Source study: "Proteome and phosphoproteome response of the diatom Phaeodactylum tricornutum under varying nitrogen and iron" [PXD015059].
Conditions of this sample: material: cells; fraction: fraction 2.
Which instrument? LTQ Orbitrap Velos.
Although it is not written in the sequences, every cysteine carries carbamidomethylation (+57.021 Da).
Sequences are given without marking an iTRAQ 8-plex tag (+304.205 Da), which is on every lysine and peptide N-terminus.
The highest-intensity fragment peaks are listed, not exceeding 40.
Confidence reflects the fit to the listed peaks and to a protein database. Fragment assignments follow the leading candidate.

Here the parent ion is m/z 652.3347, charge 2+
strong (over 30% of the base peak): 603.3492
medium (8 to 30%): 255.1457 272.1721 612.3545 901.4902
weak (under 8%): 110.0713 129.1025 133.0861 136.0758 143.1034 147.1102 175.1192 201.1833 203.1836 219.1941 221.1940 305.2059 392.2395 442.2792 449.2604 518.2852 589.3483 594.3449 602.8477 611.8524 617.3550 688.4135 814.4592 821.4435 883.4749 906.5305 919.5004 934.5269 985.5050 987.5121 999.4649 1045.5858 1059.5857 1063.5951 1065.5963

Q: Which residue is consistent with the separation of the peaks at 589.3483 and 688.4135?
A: The gap amounts to 99.0652; the matching residue is valine (V) at residue mass 99.0684.

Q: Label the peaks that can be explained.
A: 175.1192 y1 | 272.1721 y2 | 442.2792 y4 | 589.3483 y5 | 688.4135 y6 | 392.2395 b1 | 449.2604 b2 | 255.1457 y2-NH3 | 814.4592 y8-H3PO4 | 518.2852 b3-H3PO4 | 617.3550 b4-H3PO4 | 821.4435 b6-H3PO4 | 934.5269 b7-H3PO4 | 603.3492 precursor-H3PO4 2+

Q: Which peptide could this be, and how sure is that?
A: {"SGS[Phospho]VFGIPR": 0.99}

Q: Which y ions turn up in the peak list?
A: y1, y2, y4, y5 and y6.

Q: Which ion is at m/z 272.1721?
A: The peak at m/z 272.1721 is y2: the last 2 residues (PR), charge 1+.